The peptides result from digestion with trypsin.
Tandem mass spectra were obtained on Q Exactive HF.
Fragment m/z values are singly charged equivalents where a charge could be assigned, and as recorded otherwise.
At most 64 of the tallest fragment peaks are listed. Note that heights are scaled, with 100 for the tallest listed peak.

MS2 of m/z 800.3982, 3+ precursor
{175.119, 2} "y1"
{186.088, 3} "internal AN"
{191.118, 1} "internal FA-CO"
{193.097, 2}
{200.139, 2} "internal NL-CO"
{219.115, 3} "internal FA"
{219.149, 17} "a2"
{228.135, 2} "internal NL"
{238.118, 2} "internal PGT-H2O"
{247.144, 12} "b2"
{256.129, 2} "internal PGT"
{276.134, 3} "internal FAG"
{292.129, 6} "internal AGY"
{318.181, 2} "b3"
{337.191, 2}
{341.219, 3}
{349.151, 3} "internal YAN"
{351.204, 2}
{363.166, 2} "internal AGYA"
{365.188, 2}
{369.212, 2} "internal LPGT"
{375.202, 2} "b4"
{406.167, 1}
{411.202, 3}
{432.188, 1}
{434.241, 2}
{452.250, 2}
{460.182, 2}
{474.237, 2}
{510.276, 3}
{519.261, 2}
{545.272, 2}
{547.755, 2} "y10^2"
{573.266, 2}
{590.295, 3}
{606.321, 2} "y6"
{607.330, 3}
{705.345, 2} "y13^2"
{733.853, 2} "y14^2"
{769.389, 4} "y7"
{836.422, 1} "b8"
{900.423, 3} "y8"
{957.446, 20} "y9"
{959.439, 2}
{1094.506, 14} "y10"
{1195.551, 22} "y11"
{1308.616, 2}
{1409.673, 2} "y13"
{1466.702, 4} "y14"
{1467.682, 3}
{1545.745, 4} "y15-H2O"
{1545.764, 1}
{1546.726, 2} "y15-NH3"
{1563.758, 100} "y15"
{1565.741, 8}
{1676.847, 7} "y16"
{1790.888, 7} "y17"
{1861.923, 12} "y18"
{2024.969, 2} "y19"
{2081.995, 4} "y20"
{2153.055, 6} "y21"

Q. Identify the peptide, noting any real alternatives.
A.
  VFAGYANLPGTITHGMYSSASVR, probability 99%